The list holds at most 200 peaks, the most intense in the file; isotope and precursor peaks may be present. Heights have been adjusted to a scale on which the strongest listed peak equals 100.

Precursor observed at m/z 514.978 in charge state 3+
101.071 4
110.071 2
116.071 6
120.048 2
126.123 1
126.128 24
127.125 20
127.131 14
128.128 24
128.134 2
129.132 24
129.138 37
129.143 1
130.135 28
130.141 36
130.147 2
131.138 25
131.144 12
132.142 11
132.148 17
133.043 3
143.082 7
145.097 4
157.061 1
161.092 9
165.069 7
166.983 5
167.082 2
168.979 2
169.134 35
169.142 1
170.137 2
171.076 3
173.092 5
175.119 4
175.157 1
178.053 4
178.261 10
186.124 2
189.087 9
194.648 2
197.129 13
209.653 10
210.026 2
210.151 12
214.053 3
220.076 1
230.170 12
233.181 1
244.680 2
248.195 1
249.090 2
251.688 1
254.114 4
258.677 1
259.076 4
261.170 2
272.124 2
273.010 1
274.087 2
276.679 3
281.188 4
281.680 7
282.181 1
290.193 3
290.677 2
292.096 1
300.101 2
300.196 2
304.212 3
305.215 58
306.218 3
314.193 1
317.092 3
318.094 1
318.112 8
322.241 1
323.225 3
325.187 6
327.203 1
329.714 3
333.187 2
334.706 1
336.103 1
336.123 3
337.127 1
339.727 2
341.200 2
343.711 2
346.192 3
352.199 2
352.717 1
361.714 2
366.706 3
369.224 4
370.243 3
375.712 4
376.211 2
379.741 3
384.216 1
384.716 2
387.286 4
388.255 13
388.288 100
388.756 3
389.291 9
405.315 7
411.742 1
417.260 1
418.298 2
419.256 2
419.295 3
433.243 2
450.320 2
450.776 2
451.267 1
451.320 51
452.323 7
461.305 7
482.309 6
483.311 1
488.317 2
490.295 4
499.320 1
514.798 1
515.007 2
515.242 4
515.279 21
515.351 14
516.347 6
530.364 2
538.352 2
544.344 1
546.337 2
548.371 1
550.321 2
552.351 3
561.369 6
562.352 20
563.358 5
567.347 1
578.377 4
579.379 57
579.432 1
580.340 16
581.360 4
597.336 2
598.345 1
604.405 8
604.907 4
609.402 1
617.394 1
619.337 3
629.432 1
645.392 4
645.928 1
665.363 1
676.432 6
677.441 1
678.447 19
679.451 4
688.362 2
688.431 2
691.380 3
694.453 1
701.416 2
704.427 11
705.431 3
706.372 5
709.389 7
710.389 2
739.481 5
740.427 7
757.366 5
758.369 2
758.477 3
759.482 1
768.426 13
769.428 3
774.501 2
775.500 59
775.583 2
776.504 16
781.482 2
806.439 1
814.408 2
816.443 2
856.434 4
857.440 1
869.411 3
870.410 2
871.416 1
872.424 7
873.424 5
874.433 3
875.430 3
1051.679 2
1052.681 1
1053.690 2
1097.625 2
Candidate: STM[+15.9949]K[+304.2071]PVQK[+304.2071]
Confidence: almost certain
Intensity explained: 55%
Taxon: Mus musculus
Residues whose order the peaks leave open: S1-T2
Assigned peaks:
mz,ion
775.50,y4
305.22,intact tag
579.38,y2
451.32,y1
129.14,reporter
130.14,reporter
130.14,reporter
131.14,reporter
126.13,reporter
128.13,reporter
129.13,reporter
562.35,y2-NH3
127.13,reporter
678.45,y3
132.15,reporter
776.50,y4 M+1
127.13,reporter
388.26,y4 2+
768.43,b4
131.14,reporter
132.14,reporter
704.43,b4-CH4SO
189.09,b2
161.09,a2
604.41,y5 2+
318.11,b3-H2O
452.32,y1 M+1
740.43,a4
281.68,y2-NH3 2+
561.37,y2-H2O
325.19,int. PVQ
563.36,y2-NH3 M+1
604.91,y5 2+ M+1
679.45,y3 M+1
375.71,b4-H2O 2+
101.07,Q immonium
306.22,intact tag M+1
705.43,b4-CH4SO M+1
769.43,b4 M+1
388.76,y4 2+ M+1
171.08,b2-H2O
758.48,y4-NH3
336.12,b3
290.19,y2 2+
379.74,y4-NH3 2+
384.72,b4 2+
376.21,b4-H2O 2+ M+1
433.24,b5 2+
128.13,reporter
339.73,y3 2+
272.12,b3-CH4SO
130.15,reporter
126.12,reporter
282.18,y2-NH3 2+ M+1
629.43,int. K[+304.2071]PV
759.48,y4-NH3 M+1
337.13,b3 M+1
129.14,reporter

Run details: The specimen is from Mus musculus. Sample conditions: material: heart. enzyme=trypsin. These are HCD spectra acquired on Orbitrap Fusion Lumos.